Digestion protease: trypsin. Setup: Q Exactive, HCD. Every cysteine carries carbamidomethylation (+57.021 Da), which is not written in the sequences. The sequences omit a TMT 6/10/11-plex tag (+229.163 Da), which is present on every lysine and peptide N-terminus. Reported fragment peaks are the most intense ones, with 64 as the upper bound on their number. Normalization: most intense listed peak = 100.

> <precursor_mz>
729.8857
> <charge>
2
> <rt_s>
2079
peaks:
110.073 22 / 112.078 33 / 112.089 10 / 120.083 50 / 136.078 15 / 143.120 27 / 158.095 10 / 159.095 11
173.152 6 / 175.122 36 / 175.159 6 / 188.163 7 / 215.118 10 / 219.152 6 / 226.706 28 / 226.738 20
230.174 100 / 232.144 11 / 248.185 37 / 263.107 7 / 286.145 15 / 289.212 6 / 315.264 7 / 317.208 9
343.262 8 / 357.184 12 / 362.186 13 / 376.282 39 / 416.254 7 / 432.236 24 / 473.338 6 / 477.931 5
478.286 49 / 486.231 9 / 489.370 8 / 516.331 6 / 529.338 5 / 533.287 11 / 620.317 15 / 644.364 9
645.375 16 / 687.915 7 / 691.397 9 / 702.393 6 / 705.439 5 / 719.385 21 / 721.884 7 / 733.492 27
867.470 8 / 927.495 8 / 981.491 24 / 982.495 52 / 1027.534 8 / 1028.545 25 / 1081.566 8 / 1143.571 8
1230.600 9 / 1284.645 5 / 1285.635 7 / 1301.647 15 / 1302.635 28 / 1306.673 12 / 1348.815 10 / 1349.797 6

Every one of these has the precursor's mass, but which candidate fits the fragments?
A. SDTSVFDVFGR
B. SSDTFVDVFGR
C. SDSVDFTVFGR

Choose A, SDTSVFDVFGR.

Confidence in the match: 0.99
Peak identities: 112.09 -> immonium R-NH3, 120.08 -> immonium F, 158.10 -> y1-NH3+, 175.12 -> y1+, 215.12 -> y2-NH3+, 230.17 -> whole tag, 232.14 -> y2+, 289.21 -> a1+, 317.21 -> b1+, 362.19 -> y3-NH3+, 432.24 -> b2+, 478.29 -> y4+, 533.29 -> b3+, 620.32 -> b4+, 691.40 -> a5+, 719.39 -> b5+, 981.49 -> b7+, 1027.53 -> y9+, 1284.65 -> b10+, 1285.64 -> b10+ M+1